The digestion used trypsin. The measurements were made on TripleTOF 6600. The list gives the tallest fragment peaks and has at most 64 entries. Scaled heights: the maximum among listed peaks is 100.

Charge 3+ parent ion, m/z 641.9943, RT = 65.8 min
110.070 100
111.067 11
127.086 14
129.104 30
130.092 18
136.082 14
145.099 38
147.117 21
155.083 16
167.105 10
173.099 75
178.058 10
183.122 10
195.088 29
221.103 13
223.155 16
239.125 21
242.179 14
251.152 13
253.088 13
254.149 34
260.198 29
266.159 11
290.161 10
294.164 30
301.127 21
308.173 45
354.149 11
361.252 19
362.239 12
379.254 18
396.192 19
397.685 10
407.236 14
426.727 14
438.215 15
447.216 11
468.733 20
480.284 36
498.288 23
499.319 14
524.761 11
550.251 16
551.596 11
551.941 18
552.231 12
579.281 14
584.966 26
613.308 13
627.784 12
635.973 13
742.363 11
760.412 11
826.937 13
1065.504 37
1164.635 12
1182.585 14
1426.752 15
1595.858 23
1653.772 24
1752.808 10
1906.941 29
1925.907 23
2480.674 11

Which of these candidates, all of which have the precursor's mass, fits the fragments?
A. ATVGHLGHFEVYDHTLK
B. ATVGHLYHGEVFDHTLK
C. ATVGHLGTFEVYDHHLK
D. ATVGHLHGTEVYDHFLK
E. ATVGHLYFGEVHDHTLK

Choice B, ATVGHLYHGEVFDHTLK. Series b and y, matched ions: 9 for A, 14 for B, 6 for C, 6 for D and 11 for E.

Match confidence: 99%
Labelled peaks: [(110.070, "imm. H"), (129.104, "y1-H2O"), (145.099, "a2"), (147.117, "y1"), (155.083, "b2-H2O"), (173.099, "b2"), (195.088, "int GH"), (223.155, "int HL-CO"), (251.152, "int HL"), (254.149, "b3-H2O"), (260.198, "y2"), (290.161, "b6^2+"), (301.127, "int YH"), (308.173, "int GHL"), (361.252, "y3"), (407.236, "int VGHL"), (468.733, "b9^2+"), (480.284, "y4-H2O"), (498.288, "y4"), (613.308, "y5"), (635.973, "precursor-H2O^3+"), (742.363, "b7"), (760.412, "y6"), (826.937, "y14^2+"), (1065.504, "b10"), (1182.585, "y10"), (1595.858, "y13")]